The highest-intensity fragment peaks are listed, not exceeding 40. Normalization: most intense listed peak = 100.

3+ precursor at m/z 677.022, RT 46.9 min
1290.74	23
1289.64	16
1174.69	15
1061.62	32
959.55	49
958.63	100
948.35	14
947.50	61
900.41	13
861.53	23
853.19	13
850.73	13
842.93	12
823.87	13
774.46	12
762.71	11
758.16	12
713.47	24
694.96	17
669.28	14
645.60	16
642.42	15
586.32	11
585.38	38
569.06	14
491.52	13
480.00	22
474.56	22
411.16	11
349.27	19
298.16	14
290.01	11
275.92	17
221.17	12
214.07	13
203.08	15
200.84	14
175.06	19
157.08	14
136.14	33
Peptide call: TTYGAFVDINPHQPLSLR
Confidence in the match: 99%
Formula: C92H141N25O27
Theoretical neutral mass: 2028.0429 Da
Share of listed intensity explained: 42%
Bonds covered: 8 of 17
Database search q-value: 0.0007
Explained peaks: 136.14 (Imm-Y) | 157.08 (y1-18) | 175.06 (y1 or a2) | 203.08 (b2) | 474.56 (y8^2) | 585.38 (y5) | 586.32 (y5 iso1) | 645.60 (y11^2) | 694.96 (y12^2) | 713.47 (y6) | 947.50 (y8) | 948.35 (y8 iso1) | 1061.62 (y9) | 1174.69 (y10) | 1289.64 (y11)

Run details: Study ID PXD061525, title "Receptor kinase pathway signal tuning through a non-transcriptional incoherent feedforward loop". The sample is from Arabidopsis thaliana. Sample conditions: treatment: CLE45 peptide; material: roots; dose: 20 nM; time: 3 h treatment; extract: anti-GFP immunoprecipitate, gel lane 15-250 kDa. Proteolysis: trypsin. Data acquired on Orbitrap Fusion. Fragment masses are of low resolution, good to about 0.5 m/z.